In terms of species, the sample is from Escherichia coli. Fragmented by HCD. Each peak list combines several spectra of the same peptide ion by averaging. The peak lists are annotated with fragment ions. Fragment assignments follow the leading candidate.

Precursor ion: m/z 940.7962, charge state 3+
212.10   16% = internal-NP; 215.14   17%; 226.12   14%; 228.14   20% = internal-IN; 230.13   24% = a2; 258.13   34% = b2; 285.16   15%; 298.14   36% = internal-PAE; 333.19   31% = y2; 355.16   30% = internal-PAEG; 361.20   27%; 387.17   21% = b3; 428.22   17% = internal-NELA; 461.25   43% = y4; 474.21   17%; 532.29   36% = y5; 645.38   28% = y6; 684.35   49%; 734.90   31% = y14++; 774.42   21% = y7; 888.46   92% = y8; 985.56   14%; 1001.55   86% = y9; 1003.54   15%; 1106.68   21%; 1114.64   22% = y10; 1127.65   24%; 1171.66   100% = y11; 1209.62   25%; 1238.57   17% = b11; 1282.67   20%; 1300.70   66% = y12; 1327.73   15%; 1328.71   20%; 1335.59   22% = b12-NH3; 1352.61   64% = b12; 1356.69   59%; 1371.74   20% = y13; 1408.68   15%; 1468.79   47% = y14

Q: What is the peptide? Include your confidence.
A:
- WAEQGYKGNGFNPAEGLINELAGAWK 0.99